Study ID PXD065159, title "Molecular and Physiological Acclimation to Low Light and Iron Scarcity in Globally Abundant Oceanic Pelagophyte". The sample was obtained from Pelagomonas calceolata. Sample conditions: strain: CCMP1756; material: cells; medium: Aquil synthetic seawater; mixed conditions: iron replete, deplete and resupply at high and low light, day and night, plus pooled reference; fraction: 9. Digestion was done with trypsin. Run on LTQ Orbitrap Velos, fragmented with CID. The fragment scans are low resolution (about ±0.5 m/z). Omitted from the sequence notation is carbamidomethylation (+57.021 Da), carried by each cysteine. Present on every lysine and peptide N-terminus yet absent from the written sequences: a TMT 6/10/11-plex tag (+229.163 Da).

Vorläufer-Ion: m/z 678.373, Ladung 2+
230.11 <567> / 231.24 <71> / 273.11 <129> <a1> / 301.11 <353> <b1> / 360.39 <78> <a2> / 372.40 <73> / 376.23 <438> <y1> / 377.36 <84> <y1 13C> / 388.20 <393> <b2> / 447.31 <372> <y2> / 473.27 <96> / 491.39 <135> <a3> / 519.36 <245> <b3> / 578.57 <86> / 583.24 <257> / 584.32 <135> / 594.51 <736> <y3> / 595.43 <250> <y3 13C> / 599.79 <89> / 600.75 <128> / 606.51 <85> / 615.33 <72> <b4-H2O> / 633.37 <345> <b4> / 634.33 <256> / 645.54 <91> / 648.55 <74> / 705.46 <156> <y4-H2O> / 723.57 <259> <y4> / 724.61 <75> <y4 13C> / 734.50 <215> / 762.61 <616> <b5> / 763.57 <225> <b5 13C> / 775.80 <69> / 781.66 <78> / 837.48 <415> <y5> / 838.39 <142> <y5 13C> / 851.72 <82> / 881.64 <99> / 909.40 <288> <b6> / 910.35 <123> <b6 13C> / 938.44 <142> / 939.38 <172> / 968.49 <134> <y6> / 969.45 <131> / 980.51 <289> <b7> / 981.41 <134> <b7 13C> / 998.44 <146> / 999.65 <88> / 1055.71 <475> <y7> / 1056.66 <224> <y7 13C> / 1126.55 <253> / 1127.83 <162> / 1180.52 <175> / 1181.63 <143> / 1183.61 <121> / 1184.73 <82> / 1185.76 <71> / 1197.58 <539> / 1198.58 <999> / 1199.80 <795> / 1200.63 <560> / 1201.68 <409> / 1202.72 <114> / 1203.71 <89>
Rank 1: ASMNEFAK
P(correct): 99%
Molecular formula: C54[13C]8H100N12[15N]2O17S
Calculated mass: 1354.7321 Da
Intensity explained: 48%
Backbone bonds with an ion: 7 of 7
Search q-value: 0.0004
Source protein: RRM domain-containing protein (PECAL_6P02680, A0A8J2SWG8)
Residues: 112-119
Species: Pelagomonas calceolata
Measured neutral mass: 1354.731 Da
Order not shown by the fragments: none